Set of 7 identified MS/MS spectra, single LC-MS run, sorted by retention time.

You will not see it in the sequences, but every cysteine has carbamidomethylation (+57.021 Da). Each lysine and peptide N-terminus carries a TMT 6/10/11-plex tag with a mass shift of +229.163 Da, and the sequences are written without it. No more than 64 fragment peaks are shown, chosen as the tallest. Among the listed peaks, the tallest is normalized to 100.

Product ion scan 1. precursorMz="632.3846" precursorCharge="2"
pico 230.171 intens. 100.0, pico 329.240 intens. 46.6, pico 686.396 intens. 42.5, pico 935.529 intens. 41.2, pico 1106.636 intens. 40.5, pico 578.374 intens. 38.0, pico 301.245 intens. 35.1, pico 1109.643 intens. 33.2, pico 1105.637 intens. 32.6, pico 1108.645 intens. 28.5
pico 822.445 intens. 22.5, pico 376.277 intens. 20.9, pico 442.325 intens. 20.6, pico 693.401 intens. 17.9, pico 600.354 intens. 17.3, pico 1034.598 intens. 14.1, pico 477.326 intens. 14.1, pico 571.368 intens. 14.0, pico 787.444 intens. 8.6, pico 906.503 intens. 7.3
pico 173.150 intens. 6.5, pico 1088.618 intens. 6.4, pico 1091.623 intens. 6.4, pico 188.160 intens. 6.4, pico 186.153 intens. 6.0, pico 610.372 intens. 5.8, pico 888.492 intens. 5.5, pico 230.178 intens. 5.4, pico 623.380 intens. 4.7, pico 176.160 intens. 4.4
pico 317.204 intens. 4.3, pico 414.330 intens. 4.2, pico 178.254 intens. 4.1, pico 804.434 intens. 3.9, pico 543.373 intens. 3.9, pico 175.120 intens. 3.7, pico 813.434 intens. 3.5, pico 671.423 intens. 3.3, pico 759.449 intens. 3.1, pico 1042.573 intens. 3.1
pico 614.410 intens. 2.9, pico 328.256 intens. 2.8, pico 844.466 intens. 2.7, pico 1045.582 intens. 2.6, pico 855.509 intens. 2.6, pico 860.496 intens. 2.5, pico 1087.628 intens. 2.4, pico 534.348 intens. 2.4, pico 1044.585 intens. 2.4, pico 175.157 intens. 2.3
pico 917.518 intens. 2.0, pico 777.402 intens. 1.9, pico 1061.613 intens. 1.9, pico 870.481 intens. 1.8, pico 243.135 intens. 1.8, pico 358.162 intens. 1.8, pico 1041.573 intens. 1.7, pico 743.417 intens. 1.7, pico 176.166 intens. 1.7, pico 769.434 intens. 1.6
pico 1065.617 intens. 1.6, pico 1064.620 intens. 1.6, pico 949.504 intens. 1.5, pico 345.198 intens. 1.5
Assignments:
mz,ion
230.17,tag ion
243.14,int IE
301.25,a1
329.24,b1
358.16,int IED
376.28,y1
414.33,a2
442.33,b2
477.33,y2
543.37,a3
571.37,b3
578.37,y3
623.38,parent-18(2+)
686.40,b4
693.40,y4
759.45,a5
769.43,b5-18
787.44,b5
804.43,y5-18
822.45,y5
860.50,a6
870.48,b6-18
888.49,b6
917.52,y6-18
935.53,y6
Peptide: VIEDTTK (99%)
Matched intensity: 62%
Observed mass: 1262.755 Da

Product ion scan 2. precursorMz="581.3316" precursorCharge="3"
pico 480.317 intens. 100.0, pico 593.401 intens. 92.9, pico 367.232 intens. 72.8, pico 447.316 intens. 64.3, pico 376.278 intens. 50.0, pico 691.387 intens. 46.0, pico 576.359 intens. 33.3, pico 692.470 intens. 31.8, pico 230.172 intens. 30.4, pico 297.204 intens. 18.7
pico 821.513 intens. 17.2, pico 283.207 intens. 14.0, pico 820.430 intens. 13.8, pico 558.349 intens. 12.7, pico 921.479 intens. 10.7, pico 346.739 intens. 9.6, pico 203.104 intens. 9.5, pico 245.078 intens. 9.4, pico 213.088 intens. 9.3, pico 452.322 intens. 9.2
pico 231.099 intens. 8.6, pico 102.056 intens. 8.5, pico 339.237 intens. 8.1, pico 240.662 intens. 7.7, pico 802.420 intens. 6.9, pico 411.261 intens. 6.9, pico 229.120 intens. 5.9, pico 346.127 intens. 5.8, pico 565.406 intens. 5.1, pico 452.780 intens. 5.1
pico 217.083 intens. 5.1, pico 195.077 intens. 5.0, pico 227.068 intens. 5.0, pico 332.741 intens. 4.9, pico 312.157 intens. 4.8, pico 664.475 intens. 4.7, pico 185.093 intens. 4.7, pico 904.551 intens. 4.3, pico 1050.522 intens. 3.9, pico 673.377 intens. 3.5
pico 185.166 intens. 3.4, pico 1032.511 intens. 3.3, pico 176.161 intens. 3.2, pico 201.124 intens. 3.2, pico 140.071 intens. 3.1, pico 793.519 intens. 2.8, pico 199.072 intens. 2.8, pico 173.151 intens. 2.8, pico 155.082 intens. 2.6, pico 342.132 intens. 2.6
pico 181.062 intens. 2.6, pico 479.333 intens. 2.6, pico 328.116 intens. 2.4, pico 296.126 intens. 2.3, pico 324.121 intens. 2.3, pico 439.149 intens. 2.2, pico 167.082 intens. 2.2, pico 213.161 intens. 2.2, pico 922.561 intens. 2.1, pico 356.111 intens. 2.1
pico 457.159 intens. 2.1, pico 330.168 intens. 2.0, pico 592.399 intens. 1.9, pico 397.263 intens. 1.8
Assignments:
mz,ion
102.06,Imm-E
185.17,int LV-28
201.12,int VE-28
203.10,int ET-28
213.09,int ET-18
213.16,int LV
217.08,int ED-28
227.07,int ED-18
229.12,int VE
230.17,tag ion
231.10,int ET
240.66,b2(2+)
245.08,int ED
297.20,b3(2+)
312.16,int VET-18
328.12,int TED-18
330.17,int VET
339.24,a1
346.13,int TED
346.74,b4(2+)
367.23,b1
376.28,y1
411.26,b5(2+)
447.32,y2
452.32,a2
452.78,b6-18(2+)
480.32,b2
558.35,y3-18
565.41,a3
576.36,y3
593.40,b3
664.48,a4
673.38,y4-18
691.39,y4
692.47,b4
793.52,a5
802.42,y5-18
820.43,y5
821.51,b5
904.55,b6-18
921.48,y6
922.56,b6
1032.51,y7-18
1050.52,y7
Peptide: HILVETEDEAK (99%)
Matched intensity: 92%
Observed mass: 1740.973 Da

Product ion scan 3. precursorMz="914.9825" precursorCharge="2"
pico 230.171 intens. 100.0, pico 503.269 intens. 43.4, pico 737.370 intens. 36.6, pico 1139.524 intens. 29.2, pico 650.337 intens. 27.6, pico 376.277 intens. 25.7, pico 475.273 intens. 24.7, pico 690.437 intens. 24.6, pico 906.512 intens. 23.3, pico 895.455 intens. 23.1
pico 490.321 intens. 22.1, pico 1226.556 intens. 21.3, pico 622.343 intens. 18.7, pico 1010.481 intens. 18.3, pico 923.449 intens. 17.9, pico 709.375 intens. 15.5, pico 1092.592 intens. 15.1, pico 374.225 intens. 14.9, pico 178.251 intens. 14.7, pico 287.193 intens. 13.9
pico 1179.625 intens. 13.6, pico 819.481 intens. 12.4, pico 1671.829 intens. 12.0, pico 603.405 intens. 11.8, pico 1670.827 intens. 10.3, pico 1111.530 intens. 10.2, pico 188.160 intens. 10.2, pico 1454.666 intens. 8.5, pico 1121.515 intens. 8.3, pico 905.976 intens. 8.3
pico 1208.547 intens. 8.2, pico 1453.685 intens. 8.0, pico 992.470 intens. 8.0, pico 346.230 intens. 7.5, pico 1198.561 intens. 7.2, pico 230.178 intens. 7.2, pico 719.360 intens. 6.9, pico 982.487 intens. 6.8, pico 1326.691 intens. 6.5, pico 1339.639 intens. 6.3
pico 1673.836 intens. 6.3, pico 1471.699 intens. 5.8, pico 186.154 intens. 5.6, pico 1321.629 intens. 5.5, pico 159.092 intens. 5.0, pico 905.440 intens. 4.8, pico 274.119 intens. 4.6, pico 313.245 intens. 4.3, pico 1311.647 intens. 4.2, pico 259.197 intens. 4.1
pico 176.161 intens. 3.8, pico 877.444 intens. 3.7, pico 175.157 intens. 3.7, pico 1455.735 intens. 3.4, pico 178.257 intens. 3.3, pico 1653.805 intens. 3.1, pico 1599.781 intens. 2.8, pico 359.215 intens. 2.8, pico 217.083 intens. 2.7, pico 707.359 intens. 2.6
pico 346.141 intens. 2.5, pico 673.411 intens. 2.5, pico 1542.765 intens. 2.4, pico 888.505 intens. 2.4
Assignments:
mz,ion
159.09,Imm-W
217.08,int SE
230.17,tag ion
259.20,a1
274.12,int SW
287.19,b1
346.23,a2
374.23,b2
376.28,y1
475.27,a3
490.32,y2
503.27,b3
603.41,y3
622.34,a4
650.34,b4
673.41,y4-17
690.44,y4
709.38,a5
719.36,b5-18
737.37,b5
819.48,y5
888.51,y6-18
895.46,a6
905.44,b6-18
905.98,parent-18(2+)
906.51,y6
923.45,b6
982.49,a7
992.47,b7-18
1010.48,b7
1092.59,y7
1111.53,a8
1121.52,b8-18
1139.52,b8
1179.63,y8
1198.56,a9
1208.55,b9-18
1226.56,b9
1311.65,a10
1321.63,b10-18
1326.69,y9
1339.64,b10
1453.69,b11
1455.74,y10
1542.77,y11
Peptide: GSEFSWSESLNK (99%)
Matched intensity: 86%
Observed mass: 1827.950 Da

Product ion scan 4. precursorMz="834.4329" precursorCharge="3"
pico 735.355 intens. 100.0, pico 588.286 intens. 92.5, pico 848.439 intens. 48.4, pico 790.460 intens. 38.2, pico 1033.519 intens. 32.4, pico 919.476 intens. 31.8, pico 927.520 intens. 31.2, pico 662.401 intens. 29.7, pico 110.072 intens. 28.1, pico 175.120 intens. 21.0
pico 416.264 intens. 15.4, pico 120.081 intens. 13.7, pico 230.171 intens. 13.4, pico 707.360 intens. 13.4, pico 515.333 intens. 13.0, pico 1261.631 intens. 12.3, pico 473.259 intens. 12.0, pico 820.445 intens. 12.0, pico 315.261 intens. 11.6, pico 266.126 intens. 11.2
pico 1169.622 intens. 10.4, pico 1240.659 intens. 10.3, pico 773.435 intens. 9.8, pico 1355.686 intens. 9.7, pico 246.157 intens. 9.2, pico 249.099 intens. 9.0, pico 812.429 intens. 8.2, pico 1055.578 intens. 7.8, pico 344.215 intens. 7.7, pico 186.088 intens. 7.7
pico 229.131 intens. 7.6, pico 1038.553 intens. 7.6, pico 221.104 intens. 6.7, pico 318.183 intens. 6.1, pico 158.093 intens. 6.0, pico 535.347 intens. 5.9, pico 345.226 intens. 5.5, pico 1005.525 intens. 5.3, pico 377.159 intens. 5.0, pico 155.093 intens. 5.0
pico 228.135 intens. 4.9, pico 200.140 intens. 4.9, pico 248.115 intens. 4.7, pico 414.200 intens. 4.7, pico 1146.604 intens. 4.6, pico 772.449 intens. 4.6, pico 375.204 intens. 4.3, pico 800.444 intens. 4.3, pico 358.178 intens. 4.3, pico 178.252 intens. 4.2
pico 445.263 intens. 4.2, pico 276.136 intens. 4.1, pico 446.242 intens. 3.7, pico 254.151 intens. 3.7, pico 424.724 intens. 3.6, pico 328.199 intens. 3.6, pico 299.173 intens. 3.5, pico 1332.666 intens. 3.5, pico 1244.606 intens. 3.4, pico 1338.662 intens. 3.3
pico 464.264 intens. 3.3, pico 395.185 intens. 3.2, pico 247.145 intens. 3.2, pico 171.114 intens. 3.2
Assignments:
mz,ion
110.07,Imm-H
120.08,Imm-F
158.09,y1-17
171.11,int VA
175.12,y1
186.09,int AN
200.14,int NL-28
228.14,int NL
229.13,y2-17
230.17,tag ion
246.16,y2
247.15,int FV
266.13,int QH
276.14,int QF
299.17,int IAN
318.18,int FVA
328.20,y3-17
344.22,b1
345.23,y3
375.20,int QFV
414.20,int ANLD
416.26,y4
445.26,a2
446.24,int FIAN
464.26,y8(2+)
473.26,b2
515.33,y5
588.29,b3
662.40,y6
707.36,a4
735.36,b4
773.44,y7-17
790.46,y7
820.45,a5
848.44,b5
919.48,b6
927.52,y8
1005.53,a7
1033.52,b7
1038.55,y9-17
1055.58,y9
1146.60,b8
1169.62,y10
1240.66,y11
1244.61,b9-17
1261.63,b9
1332.67,b10
1338.66,y12-17
1355.69,y12
Peptide: NEDFIANLDANQHQFVAVAR (99%)
Matched intensity: 90%
Observed mass: 2500.277 Da

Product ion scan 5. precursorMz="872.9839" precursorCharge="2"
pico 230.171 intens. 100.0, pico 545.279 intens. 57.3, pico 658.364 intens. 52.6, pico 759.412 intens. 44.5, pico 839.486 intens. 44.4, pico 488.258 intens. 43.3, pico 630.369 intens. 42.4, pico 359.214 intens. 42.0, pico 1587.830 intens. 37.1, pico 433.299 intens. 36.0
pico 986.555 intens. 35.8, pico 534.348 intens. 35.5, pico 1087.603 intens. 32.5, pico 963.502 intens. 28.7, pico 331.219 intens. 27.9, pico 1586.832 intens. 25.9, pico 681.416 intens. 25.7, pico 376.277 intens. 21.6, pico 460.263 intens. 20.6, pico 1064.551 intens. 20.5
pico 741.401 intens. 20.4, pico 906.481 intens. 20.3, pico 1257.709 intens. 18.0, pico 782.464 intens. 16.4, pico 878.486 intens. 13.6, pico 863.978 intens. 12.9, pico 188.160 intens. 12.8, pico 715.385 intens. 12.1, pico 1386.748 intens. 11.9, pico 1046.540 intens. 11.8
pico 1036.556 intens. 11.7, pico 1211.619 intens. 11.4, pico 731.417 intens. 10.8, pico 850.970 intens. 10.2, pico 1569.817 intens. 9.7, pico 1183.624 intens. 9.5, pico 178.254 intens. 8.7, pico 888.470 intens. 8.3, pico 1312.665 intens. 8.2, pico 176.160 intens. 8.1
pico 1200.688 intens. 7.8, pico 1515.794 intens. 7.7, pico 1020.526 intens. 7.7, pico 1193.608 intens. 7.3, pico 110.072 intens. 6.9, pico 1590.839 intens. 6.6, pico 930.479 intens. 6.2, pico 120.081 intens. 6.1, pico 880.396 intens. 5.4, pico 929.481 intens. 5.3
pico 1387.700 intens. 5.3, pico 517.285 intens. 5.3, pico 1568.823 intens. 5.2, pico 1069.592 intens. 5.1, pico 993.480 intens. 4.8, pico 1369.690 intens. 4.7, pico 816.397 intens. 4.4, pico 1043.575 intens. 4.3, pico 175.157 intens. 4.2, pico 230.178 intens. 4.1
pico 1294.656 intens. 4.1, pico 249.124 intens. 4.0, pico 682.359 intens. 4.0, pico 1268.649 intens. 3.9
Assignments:
mz,ion
120.08,Imm-F
230.17,tag ion
249.12,int TF
331.22,a1
359.21,b1
376.28,y1
433.30,y2
460.26,a2
488.26,b2
517.29,a3
534.35,y3
545.28,b3
630.37,a4
658.36,b4
681.42,y4
731.42,a5
741.40,b5-18
759.41,b5
782.46,y5
839.49,y6
863.98,parent-18(2+)
878.49,a6
888.47,b6-18
906.48,b6
963.50,b7
986.56,y7
1036.56,a8
1046.54,b8-18
1064.55,b8
1069.59,y8-18
1087.60,y8
1183.62,a9
1193.61,b9-18
1200.69,y9
1211.62,b9
1257.71,y10
1294.66,b10-18
1312.67,b10
1369.69,b11
1386.75,y11
Peptide: EEGLTFGTFTGK (99%)
Matched intensity: 82%
Observed mass: 1743.953 Da

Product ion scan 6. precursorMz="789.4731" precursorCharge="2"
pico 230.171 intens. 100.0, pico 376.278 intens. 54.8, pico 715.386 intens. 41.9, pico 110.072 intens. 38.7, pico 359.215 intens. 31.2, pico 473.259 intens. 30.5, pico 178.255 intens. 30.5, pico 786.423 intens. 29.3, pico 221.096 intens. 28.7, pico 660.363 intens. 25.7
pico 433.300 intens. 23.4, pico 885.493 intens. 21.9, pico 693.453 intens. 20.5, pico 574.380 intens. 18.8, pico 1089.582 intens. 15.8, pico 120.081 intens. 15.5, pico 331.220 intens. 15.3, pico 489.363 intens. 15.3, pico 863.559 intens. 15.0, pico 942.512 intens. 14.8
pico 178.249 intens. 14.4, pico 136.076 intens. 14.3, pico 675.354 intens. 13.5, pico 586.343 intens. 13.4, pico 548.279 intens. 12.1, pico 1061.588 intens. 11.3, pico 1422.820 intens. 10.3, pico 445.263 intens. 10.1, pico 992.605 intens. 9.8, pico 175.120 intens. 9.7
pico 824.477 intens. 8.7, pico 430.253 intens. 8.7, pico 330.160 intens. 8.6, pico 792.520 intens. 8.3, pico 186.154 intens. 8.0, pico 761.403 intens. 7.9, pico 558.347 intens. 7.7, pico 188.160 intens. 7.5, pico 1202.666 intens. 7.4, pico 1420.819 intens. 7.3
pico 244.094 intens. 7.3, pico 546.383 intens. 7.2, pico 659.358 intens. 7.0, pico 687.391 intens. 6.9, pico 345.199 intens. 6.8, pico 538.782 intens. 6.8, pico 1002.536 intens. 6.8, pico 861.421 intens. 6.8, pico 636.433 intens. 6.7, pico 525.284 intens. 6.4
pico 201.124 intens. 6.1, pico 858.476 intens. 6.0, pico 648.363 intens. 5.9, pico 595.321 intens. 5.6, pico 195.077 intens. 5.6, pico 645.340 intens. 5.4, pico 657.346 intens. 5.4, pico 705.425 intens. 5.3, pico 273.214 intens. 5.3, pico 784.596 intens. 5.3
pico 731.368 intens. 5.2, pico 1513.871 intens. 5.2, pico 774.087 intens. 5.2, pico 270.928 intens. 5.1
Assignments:
mz,ion
120.08,Imm-F
230.17,tag ion
331.22,a1
359.22,b1
376.28,y1
445.26,a2
473.26,b2
489.36,y2
558.35,a3
586.34,b3
636.43,y3
687.39,a4
693.45,y4
715.39,b4
786.42,b5
792.52,y5
863.56,y6
885.49,b6
942.51,b7
992.61,y7
1061.59,a8
1089.58,b8
1202.67,b9
Peptide: ENLEAVGFIK (99%)
Matched intensity: 54%
Observed mass: 1576.932 Da

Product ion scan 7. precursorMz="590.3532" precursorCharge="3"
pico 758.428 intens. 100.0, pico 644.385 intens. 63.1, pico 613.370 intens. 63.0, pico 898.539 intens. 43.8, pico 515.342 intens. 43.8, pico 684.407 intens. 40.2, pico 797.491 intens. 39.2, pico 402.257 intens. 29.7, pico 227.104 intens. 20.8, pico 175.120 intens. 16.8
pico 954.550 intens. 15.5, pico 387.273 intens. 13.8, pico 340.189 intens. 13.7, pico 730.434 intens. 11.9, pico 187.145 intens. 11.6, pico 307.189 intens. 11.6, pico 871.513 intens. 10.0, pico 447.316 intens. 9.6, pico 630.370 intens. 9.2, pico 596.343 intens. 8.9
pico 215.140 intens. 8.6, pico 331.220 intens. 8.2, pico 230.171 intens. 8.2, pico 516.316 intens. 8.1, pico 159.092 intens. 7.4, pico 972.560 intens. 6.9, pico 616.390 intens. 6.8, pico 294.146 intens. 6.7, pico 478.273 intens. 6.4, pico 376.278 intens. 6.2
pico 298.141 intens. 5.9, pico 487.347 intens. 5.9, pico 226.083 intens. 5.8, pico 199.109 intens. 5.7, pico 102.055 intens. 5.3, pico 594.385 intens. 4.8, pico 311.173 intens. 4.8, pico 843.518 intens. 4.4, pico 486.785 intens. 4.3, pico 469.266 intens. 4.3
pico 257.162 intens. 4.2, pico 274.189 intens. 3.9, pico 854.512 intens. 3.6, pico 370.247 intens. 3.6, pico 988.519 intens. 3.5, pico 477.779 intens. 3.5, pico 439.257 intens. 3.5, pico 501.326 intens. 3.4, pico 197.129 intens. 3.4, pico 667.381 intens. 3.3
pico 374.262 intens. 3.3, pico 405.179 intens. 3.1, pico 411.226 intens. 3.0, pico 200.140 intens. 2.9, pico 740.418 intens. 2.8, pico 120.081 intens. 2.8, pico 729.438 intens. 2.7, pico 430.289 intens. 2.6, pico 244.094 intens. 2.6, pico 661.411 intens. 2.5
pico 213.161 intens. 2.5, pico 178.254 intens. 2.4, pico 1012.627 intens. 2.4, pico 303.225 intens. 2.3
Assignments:
mz,ion
102.06,Imm-E
175.12,y1
187.15,int IT-28
197.13,int IT-18
199.11,int PE-28
213.16,int IV
215.14,int IT
226.08,int EN-18
227.10,int PE
230.17,tag ion
244.09,int EN
257.16,y2-17
274.19,y2
298.14,int APE
303.23,a1
307.19,y5(2+)
331.22,b1
340.19,int PEI
370.25,y3-17
374.26,a2
387.27,y3
402.26,b2
411.23,int LAPE
439.26,int PEIV
487.35,a3
515.34,b3
516.32,y4
596.34,y5-17
613.37,y5
616.39,a4
644.39,b4
667.38,y6-17
684.41,y6
730.43,a5
740.42,b5-18
758.43,b5
797.49,y7
843.52,a6
871.51,b6
898.54,y8
954.55,b7-18
972.56,b7
Peptide: TALENITLAPEIVR (99%)
Matched intensity: 87%
Observed mass: 1768.038 Da

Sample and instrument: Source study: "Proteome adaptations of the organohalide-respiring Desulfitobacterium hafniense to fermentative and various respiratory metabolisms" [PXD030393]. Sample: Desulfitobacterium hafniense DCB-2. Cell pellets sonicated, SDS-solubilised, FASP digestion with Lys-C/trypsin, TMT10plex labelling, pooled, OFF-Gel fractionation into 12 fractions; nano RP C18 LC on Orbitrap Fusion Lumos, top-speed DDA with HCD. Sample conditions: strain: DCB-2; material: cells; extract: OFF-Gel peptide fraction; fraction: 02. The proteins had been digested by trypsin. These are HCD spectra acquired on Orbitrap Fusion Lumos.